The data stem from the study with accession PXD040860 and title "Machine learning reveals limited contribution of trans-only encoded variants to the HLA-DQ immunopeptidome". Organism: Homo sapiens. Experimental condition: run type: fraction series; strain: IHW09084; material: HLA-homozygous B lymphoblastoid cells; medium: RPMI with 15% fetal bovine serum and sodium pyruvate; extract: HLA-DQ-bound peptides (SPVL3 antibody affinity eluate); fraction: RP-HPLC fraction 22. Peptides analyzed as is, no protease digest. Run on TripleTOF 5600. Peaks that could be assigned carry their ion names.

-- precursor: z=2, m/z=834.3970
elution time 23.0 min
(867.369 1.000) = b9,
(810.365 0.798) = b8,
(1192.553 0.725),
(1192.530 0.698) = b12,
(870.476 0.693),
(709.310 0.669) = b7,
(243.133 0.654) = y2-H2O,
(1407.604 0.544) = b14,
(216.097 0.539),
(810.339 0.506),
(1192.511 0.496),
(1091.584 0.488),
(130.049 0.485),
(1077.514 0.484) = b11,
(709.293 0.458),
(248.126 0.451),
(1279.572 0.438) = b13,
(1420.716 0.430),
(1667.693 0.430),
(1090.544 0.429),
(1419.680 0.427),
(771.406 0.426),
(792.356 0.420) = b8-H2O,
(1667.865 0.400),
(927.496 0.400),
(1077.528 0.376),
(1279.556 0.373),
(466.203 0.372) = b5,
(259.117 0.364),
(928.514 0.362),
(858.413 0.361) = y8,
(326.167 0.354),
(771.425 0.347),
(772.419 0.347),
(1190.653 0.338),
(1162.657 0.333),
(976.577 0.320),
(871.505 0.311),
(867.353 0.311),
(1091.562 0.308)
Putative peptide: GPSSHGWTGPLDSQEL
Match probability: 0.90
Modified residues: none
Intensity explained: 34%
Protein match: Proline-rich transmembrane protein 3 (PRRT3, Q5FWE3)
Observed mass: 1666.779 Da
Order not shown by the fragments: G1-H5, G6-W7, P10-L11, E15-L16